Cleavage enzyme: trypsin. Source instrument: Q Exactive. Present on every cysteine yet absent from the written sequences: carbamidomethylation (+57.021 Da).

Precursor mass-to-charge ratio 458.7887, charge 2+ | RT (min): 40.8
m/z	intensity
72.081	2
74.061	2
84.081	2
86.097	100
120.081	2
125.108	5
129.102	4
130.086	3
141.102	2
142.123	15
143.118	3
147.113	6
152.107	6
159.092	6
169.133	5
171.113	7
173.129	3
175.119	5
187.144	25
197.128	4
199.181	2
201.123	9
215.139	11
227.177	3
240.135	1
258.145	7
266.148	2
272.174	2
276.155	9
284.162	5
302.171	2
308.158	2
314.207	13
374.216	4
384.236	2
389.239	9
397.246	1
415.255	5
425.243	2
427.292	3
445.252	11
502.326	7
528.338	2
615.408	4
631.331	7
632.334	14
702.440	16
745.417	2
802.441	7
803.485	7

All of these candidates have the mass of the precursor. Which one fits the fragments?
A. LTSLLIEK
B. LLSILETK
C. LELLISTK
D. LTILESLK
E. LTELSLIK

A, LTSLLIEK. The number of matched b and y ions is 11 for A, 5 for B, 2 for C, 4 for D and 4 for E.

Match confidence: 99%
Fragment matches: 147.113 = y1 +K, 276.155 = y2 +E, 389.239 = y3 +I, 502.326 = y4 +L, 615.408 = y5 +L, 702.440 = y6 +S, 803.485 = y7 +T, 215.139 = b2 +LT, 302.171 = b3 +S, 415.255 = b4 +L, 528.338 = b5 +L, 129.102 = y1-18, 130.086 = y1-17, 258.145 = y2-18, 197.128 = b2-18, 284.162 = b3-18, 397.246 = b4-18, 187.144 = a2, 173.129 = int SL-28, 199.181 = int LL-28, 201.123 = int SL, 227.177 = int LL, 314.207 = int SLL, 427.292 = int SLLI, 74.061 = imm(T), 84.081 = imm(K-17), 86.097 = imm(L/I)